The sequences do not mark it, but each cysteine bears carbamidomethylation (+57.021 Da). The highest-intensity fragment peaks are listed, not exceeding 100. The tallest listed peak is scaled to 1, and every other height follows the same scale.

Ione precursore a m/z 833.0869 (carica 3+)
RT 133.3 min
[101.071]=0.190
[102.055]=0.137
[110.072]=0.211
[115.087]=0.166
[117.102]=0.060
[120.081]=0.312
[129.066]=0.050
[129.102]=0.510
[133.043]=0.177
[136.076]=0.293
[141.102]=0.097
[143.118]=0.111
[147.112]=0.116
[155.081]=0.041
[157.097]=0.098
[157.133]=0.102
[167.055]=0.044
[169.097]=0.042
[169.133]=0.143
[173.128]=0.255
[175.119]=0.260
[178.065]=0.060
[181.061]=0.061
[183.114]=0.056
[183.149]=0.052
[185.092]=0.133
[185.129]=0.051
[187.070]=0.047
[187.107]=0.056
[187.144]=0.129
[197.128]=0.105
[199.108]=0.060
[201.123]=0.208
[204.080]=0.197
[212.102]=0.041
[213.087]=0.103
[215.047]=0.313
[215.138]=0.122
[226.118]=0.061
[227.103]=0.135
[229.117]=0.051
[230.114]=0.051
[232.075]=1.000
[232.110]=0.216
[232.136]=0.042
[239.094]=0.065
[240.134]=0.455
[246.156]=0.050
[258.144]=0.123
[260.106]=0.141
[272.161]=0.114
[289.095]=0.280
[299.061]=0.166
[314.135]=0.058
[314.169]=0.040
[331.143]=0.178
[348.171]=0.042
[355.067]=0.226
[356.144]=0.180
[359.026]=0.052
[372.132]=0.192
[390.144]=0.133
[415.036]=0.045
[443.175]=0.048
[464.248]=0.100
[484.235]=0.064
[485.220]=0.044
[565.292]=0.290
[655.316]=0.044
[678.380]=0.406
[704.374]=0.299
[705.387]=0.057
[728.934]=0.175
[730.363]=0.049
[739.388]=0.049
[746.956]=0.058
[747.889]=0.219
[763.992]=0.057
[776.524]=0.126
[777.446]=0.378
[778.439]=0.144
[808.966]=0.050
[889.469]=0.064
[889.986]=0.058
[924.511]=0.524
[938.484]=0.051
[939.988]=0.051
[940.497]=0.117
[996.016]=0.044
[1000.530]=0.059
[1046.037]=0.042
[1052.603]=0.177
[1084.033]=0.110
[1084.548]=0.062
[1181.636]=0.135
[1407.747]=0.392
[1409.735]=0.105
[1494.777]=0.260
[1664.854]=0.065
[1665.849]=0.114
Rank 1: ACVCQTLGISPEEKFVITTTSR
Reliability: 0.99
Competing matches: none
PTMs: only the fixed ones | Elemental formula: C106H177N29O36S2 | Calculated mass: 2496.2352 Da | Explained intensity: 50% | Bonds covered: 13 of 21 | Protein match: Structural maintenance of chromosomes flexible hinge domain-containing protein 1 (SMCHD1, A6NHR9) | Protein positions: 58-79 | Organism: Homo sapiens | Observed mass: 2496.239 Da | Order taken from the database: A1-C2, C4-L7, G8-I9, P11-E12, T19-S21
Ion assignments:
175.119,y1
464.248,y4
565.292,y5
678.380,y6
777.446,y7
924.511,y8
1052.603,y9
1181.636,y10
1407.747,y12
704.374,y12^2
1494.777,y13
747.889,y13^2
1664.854,y15
232.075,b2
331.143,b3
739.388,y13-17^2
204.080,a2
240.134,int GIS-18
258.144,int GIS
272.161,int TLG
314.135,int SPE
356.144,int PEE
372.132,int CQT-18
390.144,int CQT
443.175,int SPEE
101.071,imm(Q)
102.055,imm(E)
120.081,imm(F)
133.043,imm(C(cam))
1665.849,y15 13C

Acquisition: The sample derives from Homo sapiens. Sample details: material: peripheral blood mononuclear cells; treatment: inflammatory stimulation plus dexamethasone; extract: nuclear proteins; method: Q Exactive LC-MS/MS. enzyme=trypsin. The fragments were produced by HCD.